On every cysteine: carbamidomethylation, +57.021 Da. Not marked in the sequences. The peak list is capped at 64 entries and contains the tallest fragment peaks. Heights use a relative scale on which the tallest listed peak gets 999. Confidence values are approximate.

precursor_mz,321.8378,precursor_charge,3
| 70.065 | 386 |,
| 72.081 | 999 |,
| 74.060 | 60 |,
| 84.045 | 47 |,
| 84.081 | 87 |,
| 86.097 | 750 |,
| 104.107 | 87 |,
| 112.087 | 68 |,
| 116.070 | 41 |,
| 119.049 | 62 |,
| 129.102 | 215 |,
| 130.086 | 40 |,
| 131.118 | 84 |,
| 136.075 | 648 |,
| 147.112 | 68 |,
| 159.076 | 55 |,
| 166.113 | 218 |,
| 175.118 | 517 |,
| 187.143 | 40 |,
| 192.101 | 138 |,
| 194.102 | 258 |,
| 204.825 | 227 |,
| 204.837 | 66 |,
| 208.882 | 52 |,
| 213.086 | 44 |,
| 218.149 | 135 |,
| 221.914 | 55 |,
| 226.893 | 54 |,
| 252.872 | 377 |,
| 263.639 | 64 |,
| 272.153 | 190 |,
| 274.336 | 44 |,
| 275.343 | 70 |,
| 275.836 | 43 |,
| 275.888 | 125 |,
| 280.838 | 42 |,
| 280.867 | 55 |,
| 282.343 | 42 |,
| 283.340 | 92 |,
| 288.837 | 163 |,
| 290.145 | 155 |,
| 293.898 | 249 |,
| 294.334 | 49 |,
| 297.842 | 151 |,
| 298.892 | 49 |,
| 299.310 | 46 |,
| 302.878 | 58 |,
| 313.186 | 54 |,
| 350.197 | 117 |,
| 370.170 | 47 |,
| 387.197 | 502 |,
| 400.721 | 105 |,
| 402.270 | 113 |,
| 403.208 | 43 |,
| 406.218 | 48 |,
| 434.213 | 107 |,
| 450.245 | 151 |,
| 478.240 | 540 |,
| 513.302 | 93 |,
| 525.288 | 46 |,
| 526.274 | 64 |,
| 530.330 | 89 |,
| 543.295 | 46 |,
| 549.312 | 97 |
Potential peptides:
1. RYTGVPDR (high)
Modified residues: none
Elemental formula: C41H66N14O13
Share of listed intensity explained: 46%
Bond coverage: 4 of 7
Precursor neutral mass: 962.492 Da
Specificity: one end was not made by the enzyme
Stretches of unproven order: R1-G4
Peaks accounted for:
y1 +R: 175.118
y2 +D: 290.145
y3 +P: 387.197
y3++: 194.102
b4: 478.240
y3-NH3: 370.170
b3-H2O: 403.208
a4: 450.245
internal TG: 159.076
internal PD: 213.086
imm. P: 70.065
imm. V: 72.081
imm. T: 74.060
imm. R-NH3: 112.087
imm. Y: 136.075

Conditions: The sample is from Mus musculus. Experimental condition: genotype: wild type; treatment: anti-MCCA antibody pull-down. Digest: trypsin. Note that the data were acquired on Q Exactive with HCD fragmentation.